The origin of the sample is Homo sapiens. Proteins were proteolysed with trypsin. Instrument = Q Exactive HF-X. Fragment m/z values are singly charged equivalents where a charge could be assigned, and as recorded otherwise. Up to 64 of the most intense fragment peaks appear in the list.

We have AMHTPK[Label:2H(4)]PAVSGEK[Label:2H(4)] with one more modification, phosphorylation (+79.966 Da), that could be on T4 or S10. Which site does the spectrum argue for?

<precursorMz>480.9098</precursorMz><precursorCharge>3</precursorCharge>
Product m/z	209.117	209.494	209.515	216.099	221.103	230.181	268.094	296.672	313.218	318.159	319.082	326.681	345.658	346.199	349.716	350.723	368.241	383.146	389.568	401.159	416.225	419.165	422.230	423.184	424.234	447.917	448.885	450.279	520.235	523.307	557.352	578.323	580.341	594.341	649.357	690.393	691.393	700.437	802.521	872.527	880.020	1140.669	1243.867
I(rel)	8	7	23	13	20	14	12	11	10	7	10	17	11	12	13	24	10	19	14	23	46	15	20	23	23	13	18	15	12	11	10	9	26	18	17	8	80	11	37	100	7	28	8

When tested against y4 at 424.234, y6 at 594.341 and y7 at 691.393, the placement at T4 holds and the placement at S10 does not. T4 is the site: AMHT[Phospho]PK[Label:2H(4)]PAVSGEK[Label:2H(4)].

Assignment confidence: 0.99
Peaks accounted for:
mz,ion
326.68,b6-H3PO4^2
346.20,y7^2
423.18,b4-H3PO4
424.23,y4
520.24,b5-H3PO4
523.31,y5
594.34,y6
691.39,y7
1140.67,y11-H3PO4